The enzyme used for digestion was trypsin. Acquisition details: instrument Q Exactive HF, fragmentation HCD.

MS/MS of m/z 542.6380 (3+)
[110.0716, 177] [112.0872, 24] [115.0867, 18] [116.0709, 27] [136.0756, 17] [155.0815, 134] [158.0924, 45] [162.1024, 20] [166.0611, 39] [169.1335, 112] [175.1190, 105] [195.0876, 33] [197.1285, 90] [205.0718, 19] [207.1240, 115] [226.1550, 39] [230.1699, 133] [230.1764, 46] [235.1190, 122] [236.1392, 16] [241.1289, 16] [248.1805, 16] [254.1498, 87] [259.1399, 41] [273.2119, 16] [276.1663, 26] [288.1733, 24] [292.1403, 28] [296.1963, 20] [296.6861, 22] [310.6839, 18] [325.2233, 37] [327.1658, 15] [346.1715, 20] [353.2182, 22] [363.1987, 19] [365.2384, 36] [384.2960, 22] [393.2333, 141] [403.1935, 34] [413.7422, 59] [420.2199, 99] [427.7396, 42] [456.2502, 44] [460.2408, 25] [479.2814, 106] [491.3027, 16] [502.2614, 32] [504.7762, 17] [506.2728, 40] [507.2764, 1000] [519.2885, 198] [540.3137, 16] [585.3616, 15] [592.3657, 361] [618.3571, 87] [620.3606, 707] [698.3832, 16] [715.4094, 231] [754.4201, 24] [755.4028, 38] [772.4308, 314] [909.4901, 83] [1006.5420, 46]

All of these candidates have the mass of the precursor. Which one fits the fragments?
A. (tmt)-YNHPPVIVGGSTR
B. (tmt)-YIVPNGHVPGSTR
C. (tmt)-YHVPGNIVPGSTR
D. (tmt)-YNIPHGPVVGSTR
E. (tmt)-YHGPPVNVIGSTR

(D)
b and y ions matched: 6 for A, 6 for B, 6 for C, 16 for D and 5 for E.

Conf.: almost certain
Fragment assignments: 507.2764 -> b2, 620.3606 -> b3, 592.3657 -> a3, 772.4308 -> y8, 715.4094 -> y7, 519.2885 -> y5, 110.0716 -> Imm-H, 393.2333 -> b1, 155.0815 -> internal GP, 230.1699 -> tag ion, 235.1190 -> internal PH, 207.1240 -> internal PH-CO, 169.1335 -> internal PV-CO, 479.2814 -> a2, 175.1190 -> y1, 420.2199 -> y4, 197.1285 -> internal PV, 618.3571 -> y6, 254.1498 -> internal GPV, 909.4901 -> y9, 1006.5420 -> y10, 158.0924 -> y1-NH3, 456.2502 -> b6^2, 427.7396 -> b5^2, 259.1399 -> y2-NH3, 755.4028 -> y8-NH3, 365.2384 -> a1, 403.1935 -> y4-NH3, 195.0876 -> internal HG, 502.2614 -> y5-NH3, 292.1403 -> internal PHG, 276.1663 -> y2, 754.4201 -> y8-H2O, 112.0872 -> Imm-R-NH3, 353.2182 -> internal GPVV, 296.1963 -> internal PVV, 346.1715 -> y3-NH3, 363.1987 -> y3, 504.7762 -> b7^2, 136.0756 -> Imm-Y, 698.3832 -> y7-NH3